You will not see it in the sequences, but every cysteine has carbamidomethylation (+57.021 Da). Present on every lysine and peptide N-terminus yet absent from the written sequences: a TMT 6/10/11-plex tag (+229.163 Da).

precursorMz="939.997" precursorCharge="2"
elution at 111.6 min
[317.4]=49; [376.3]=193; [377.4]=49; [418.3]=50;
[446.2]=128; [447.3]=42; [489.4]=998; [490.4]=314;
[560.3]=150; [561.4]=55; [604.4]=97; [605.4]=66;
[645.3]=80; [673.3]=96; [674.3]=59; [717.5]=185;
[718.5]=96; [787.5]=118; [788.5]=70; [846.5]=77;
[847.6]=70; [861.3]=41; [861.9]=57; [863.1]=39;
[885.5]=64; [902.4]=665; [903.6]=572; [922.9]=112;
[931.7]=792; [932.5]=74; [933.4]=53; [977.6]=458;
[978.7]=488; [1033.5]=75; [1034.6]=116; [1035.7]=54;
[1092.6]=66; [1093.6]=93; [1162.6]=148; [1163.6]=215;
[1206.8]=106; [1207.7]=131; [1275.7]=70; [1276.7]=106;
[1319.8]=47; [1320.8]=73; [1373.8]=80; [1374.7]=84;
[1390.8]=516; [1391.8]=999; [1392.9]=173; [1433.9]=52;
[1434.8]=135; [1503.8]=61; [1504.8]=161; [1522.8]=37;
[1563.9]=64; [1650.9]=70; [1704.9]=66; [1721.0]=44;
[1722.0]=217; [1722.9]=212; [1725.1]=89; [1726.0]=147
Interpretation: SENLNDMELDLK (high, 99%)
Modifications: only the fixed ones | Share of listed intensity explained: 49% | Cleavages seen: 11 of 11 | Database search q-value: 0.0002 | Protein match: Glycoprotein 25l (PAPYR_1553, A0ABQ8UWD0) | Protein's organism: Paratrimastix pyriformis
Peak labels:
ion	m/z
b1+	317.4
y1+	376.3
y1+ isotope	377.4
a2+	418.3
b2+	446.2
b2+ isotope	447.3
y2+	489.4
y2+ isotope	490.4
b3+	560.3
b3+ isotope	561.4
y3+	604.4
a4+	645.3
b4+	673.3
y4+	717.5
y4+ isotope	718.5
b5+	787.5
b5+ isotope	788.5
y5+	846.5
b6-NH3+	885.5
b6+	902.4
y6+	977.6
b7+	1033.5
y7+	1092.6
b8+	1162.6
y8+	1206.8
b9+	1275.7
y9+	1319.8
b10-NH3+	1373.8
b10-NH3+ isotope	1374.7
b10+	1390.8
y10+	1433.9
b11+	1503.8

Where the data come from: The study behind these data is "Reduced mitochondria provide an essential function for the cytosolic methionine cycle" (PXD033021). The sample was sourced from Paratrimastix pyriformis. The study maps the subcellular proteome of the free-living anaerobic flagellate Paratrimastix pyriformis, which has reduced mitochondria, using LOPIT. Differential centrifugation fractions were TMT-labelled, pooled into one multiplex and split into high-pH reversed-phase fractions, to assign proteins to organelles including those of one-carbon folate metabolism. Experimental condition: material: cells; tmt channels: differential centrifugation subcellular fractions (LOPIT). Protease for the digest: trypsin. Fragmentation by CID; spectra measured on Orbitrap Fusion. Fragment m/z values are accurate only to about 0.5.